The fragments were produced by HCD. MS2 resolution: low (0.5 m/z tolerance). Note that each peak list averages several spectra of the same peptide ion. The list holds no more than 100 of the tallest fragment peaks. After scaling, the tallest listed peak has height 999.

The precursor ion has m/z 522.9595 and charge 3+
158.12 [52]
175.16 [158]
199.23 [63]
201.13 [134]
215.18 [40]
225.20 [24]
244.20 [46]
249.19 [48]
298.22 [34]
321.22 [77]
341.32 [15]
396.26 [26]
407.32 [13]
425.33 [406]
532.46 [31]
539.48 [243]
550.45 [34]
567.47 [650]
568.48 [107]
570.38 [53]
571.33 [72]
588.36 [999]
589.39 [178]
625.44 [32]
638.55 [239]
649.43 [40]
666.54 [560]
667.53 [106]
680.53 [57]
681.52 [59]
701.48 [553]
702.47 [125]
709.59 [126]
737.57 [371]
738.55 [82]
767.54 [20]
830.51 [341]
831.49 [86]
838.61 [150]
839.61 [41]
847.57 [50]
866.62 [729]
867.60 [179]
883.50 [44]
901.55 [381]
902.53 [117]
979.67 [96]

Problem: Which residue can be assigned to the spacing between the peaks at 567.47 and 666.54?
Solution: The difference is 99.07, which corresponds to valine (V), residue mass 99.07.

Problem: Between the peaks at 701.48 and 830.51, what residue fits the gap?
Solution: The distance between the peaks is 129.03, which fits the residue mass of glutamate (E), 129.04.

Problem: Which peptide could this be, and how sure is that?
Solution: IRPSLVAELYSYR - 99%

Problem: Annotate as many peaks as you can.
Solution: y1-NH3 = 158.12 | y1 = 175.16 | y2-NH3 = 321.22 | y3 = 425.33 | a5 = 539.48 | b5-NH3 = 550.45 | b5 = 567.47 | b5 13C = 568.48 | y4-H2O = 570.38 | y4-NH3 = 571.33 | y4 = 588.36 | y4 13C = 589.39 | a6 = 638.55 | b6 = 666.54 | b6 13C = 667.53 | y5 = 701.48 | y5 13C = 702.47 | a7 = 709.59 | b7 = 737.57 | b7 13C = 738.55 | y6 = 830.51 | y6 13C = 831.49 | a8 = 838.61 | b8 = 866.62 | b8 13C = 867.60 | y7-H2O = 883.50 | y7 = 901.55 | y7 13C = 902.53 | b9 = 979.67

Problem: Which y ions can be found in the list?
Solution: y1, y3, y4, y5, y6 and y7.

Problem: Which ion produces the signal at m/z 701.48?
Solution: m/z 701.48 is identified as y5, representing the last 5 residues (LYSYR), charge 1+.

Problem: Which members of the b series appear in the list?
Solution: b5, b6, b7, b8 and b9.

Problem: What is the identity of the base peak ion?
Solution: The m/z 588.36 peak is y4, meaning the last 4 residues (YSYR), charge 1+.